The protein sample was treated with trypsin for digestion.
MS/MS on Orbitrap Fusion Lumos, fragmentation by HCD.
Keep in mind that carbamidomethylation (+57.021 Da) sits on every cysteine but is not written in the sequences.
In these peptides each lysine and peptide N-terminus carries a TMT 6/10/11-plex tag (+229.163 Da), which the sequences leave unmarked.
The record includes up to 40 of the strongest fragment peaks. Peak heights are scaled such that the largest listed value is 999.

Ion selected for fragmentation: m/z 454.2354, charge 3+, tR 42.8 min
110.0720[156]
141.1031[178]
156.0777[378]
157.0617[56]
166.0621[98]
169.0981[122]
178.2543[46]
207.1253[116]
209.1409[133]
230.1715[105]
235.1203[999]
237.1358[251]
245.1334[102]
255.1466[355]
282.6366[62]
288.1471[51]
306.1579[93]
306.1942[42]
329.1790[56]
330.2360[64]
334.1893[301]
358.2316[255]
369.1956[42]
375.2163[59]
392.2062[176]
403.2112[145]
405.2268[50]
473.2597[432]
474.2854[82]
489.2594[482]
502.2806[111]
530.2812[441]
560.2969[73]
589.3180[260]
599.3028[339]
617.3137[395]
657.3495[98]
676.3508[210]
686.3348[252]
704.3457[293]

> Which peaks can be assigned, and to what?
y1 at 156.0777; y2 at 255.1466; y3 at 392.2062; y4 at 489.2594; y4^2+ at 245.1334; y5 at 560.2969; y6 at 657.3495; y6^2+ at 329.1790; b1 at 358.2316; b2 at 473.2597; b3 at 530.2812; b4 at 617.3137; b5 at 704.3457; y2-H2O at 237.1358; b4-H2O at 599.3028; b5-H2O at 686.3348; a1 at 330.2360; a3 at 502.2806; a4 at 589.3180; a5 at 676.3508; int. PA-CO at 141.1031; int. PA at 169.0981; int. PH-CO at 207.1253; int. PH at 235.1203; int. APH at 306.1579; int. PHV at 334.1893; int. PAPH at 403.2112; int. APHV at 405.2268; imm H at 110.0720; tag ion at 230.1715

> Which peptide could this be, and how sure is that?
{"QDGSSPAPHVH": "firm, 99%"}